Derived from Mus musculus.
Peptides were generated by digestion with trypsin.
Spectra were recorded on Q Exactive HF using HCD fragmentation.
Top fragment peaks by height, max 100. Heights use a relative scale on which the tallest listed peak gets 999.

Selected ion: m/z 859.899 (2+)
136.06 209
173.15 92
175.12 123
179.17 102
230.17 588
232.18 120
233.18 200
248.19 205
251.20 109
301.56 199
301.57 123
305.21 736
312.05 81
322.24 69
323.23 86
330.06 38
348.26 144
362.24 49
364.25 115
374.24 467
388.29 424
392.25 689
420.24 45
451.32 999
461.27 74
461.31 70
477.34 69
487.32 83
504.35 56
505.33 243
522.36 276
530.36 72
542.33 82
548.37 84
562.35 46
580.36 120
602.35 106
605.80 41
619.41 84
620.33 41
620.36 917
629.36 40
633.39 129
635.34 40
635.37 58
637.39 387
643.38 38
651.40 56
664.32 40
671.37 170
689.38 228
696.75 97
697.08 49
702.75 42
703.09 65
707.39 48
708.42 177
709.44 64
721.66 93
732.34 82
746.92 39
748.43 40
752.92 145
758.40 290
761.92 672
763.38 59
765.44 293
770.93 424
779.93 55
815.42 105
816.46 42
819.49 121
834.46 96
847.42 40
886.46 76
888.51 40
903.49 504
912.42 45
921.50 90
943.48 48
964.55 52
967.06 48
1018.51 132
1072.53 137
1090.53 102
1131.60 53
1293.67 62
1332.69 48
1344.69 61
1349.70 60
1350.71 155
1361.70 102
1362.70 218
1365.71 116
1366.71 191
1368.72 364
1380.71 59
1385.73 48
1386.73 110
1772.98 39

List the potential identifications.
[+304.2071]-SLDS[+79.9663]S[+79.9663]GAGEK[+304.2071]
Est. probability: 99%
Runners-up: -

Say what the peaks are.
y1+ (451.32) | y2+ (580.36) | y3+ (637.39) | y4+ (708.42) | y5+ (765.44) | b1+ (392.25) | b2+ (505.33) | b3+ (620.36) | y2-H2O+ (562.35) | y6-H3PO4+ (834.46) | b2-H2O+ (487.32) | b3-H2O+ (602.35) | b4-H3PO4+ (689.38) | a1+ (364.25) | a2+ (477.34) | cleaved tag (305.21)

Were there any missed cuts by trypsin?
The peptide contains none.

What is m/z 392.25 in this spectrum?
The annotation at m/z 392.25 is b1+, which stands for the first residue (S), charge 1+.

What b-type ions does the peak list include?
b1, b2 and b3.